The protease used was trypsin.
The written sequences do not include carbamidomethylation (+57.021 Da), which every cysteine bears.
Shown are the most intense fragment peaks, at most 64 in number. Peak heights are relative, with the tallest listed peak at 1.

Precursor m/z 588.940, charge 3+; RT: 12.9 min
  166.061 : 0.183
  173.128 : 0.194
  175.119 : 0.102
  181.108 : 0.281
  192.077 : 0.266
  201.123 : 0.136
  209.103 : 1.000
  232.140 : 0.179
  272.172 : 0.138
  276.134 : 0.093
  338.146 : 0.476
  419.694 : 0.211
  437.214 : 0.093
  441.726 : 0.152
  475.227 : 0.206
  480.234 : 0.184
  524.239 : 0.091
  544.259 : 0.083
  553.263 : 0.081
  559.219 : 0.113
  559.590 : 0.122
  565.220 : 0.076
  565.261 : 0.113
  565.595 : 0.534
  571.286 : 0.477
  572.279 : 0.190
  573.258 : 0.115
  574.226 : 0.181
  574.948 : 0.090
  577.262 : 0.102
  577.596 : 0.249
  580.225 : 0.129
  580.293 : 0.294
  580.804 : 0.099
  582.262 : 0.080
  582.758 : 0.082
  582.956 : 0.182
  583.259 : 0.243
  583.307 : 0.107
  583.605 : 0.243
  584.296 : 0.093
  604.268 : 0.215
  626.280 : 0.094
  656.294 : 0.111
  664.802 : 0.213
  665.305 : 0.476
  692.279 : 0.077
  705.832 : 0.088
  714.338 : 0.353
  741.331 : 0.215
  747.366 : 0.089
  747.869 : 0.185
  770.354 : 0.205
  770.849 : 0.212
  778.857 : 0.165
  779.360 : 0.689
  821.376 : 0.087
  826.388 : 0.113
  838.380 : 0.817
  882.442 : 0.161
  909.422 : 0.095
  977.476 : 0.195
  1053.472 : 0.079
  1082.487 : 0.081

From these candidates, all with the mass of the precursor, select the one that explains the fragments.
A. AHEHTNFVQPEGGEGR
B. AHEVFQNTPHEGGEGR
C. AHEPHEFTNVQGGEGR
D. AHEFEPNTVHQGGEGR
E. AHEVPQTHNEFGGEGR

The answer is B, AHEVFQNTPHEGGEGR. b and y ions matched to peaks: 8 for A, 15 for B, 7 for C, 7 for D and 9 for E.

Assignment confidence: very high
Peak identities:
| m/z | ion |
|---|---|
| 175.119 | y1+ |
| 181.108 | a2+ |
| 209.103 | b2+ |
| 232.140 | y2+ |
| 276.134 | int(FQ) |
| 338.146 | b3+ |
| 419.694 | y8++ |
| 437.214 | b4+ |
| 475.227 | y5+ |
| 565.261 | y15+++ |
| 582.262 | y11-H2O++ |
| 582.758 | y11-NH3++ |
| 583.259 | parent-NH3+++ |
| 604.268 | y6+ |
| 656.294 | y12-NH3++ |
| 664.802 | y12++ |
| 665.305 | b12-H2O++ |
| 714.338 | y13++ |
| 741.331 | y7+ |
| 778.857 | y14++ |
| 826.388 | b7+ |
| 838.380 | y8+ |
| 909.422 | b8-H2O+ |
| 1053.472 | y10+ |